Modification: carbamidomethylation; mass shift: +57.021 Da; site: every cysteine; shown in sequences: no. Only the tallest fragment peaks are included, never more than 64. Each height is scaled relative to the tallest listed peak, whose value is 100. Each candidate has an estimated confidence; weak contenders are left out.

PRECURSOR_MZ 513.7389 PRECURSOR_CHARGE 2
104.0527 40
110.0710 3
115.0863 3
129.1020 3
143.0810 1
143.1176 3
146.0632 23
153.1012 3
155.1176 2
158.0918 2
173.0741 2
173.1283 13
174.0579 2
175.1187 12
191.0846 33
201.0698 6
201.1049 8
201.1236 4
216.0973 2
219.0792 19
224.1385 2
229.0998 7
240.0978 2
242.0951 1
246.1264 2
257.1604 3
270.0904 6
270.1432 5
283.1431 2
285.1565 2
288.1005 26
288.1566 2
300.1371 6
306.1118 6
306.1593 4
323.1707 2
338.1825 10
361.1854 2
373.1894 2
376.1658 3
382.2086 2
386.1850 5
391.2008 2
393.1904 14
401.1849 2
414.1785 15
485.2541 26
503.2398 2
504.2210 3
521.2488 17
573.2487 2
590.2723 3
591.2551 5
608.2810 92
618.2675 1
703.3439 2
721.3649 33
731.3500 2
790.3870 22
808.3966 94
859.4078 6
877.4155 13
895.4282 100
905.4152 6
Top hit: MSSLSQSMR, 0.99
PTMs: none; Elemental formula: C39H71N13O15S2; Calculated mass: 1025.4634 Da; Precursor error: -0.1 ppm; Share of listed intensity explained: 77%; Backbone bonds with an ion: 8 of 8; Observed mass: 1025.463 Da; Stretches of unproven order: none
Peak identities: 104.0527 imm. M; 158.0918 y1-NH3; 173.1283 internal SL-CO; 175.1187 y1; 191.0846 a2; 201.0698 b2-H2O; 201.1236 internal SL; 216.0973 internal SQ; 219.0792 b2; 270.1432 internal SSL-H2O; 288.1005 b3-H2O; 288.1566 internal SSL; 306.1118 b3; 306.1593 y2; 361.1854 y6^2; 376.1658 y3-NH3; 393.1904 y3; 401.1849 b4-H2O; 503.2398 y4-H2O; 504.2210 y4-NH3; 521.2488 y4; 590.2723 y5-H2O; 591.2551 y5-NH3; 608.2810 y5; 721.3649 y6; 790.3870 y7-H2O; 808.3966 y7; 877.4155 y8-H2O; 895.4282 y8

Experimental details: Conditions of this sample: material: cells. Digestion: trypsin. Measured on Orbitrap Fusion Lumos.